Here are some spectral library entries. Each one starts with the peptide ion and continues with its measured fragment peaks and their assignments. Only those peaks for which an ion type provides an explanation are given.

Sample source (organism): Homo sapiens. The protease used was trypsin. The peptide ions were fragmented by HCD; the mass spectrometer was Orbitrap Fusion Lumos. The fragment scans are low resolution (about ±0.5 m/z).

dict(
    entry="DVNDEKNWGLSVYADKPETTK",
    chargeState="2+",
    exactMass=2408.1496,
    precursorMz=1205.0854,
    msms=[(129.17,20,"y1-H2O+"),(215.13,15,"b2+"),(230.17,15,"y2-H2O+"),(329.12,9,"b3+"),(349.23,16,"y3+"),(444.18,20,"b4+"),(573.24,17,"b5+"),(575.26,100,"y5+"),(684.20,9,"b6-NH3+"),(685.42,9,"y6-H2O+"),(703.40,59,"y6+"),(704.40,23,"y6+ 13C"),(797.42,20,"b7-H2O+"),(815.32,28,"b7+"),(816.42,13,"b7+ 13C"),(818.37,23,"y7+"),(889.46,24,"y8+"),(919.16,25,"y16++"),(974.62,19,"y17-H2O++"),(983.65,35,"y17++"),(1001.52,12,"b8+"),(1002.47,9,"b8+ 13C"),(1052.48,28,"y9+"),(1053.50,15,"y9+ 13C"),(1098.32,19,"y19++"),(1147.69,15,"y20++"),(1151.45,15,"y10+"),(1154.42,10,"b10-NH3+"),(1196.31,55,"parent-H2O++"),(1196.97,57,"parent-NH3++"),(1238.65,29,"y11+"),(1239.56,13,"y11+ 13C"),(1408.75,24,"y13+"),(1409.72,20,"y13+ 13C")]
)
Conf.: 99%